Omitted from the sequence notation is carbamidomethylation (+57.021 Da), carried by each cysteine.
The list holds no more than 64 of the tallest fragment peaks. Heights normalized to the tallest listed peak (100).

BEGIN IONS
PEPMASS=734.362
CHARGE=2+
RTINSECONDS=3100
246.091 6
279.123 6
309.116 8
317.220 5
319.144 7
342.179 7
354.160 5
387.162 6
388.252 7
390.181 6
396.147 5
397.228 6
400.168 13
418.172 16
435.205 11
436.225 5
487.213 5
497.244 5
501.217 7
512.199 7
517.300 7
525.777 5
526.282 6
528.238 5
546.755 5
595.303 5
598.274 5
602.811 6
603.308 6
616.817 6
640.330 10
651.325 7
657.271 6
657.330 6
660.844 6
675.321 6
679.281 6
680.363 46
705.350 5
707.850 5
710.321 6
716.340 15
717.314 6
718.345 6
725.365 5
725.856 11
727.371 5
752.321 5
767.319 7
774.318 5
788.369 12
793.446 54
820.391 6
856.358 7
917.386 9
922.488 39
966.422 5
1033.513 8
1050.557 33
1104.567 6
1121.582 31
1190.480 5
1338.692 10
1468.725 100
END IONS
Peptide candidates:
1. MGGTAQELYEAGIK | 99%
Modified residues: none
Elemental formula: C63H102N16O22S
Calculated monoisotopic mass: 1466.7075 Da
Matched intensity: 50%
Bonds covered: 10 of 13
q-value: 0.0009
Taxon: Flavobacterium johnsoniae
Observed mass: 1466.709 Da
Stretches of unproven order: M1-G2, G12-K14
Assignments: b3 = 246.091, y3 = 317.220, y4 = 388.252, a5 = 390.181, y7(2+) = 397.228, b5-H2O = 400.168, b5 = 418.172, y5 = 517.300, y9(2+) = 525.777, y9(2+) M+1 = 526.282, y11-H2O(2+) = 602.811, y11-NH3(2+) = 603.308, y12(2+) = 640.330, b7-H2O = 657.271, y6 = 680.363, parent-H2O(2+) = 725.365, parent-NH3(2+) = 725.856, b8 = 788.369, y7 = 793.446, y8 = 922.488, y9-NH3 = 1033.513, y9 = 1050.557, y10-NH3 = 1104.567, y10 = 1121.582

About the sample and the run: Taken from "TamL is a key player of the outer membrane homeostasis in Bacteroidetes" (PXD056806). Species sampled: Flavobacterium johnsoniae. Conditions of this sample: medium: CYE medium. Proteins were digested with trypsin. Measured on timsTOF Pro.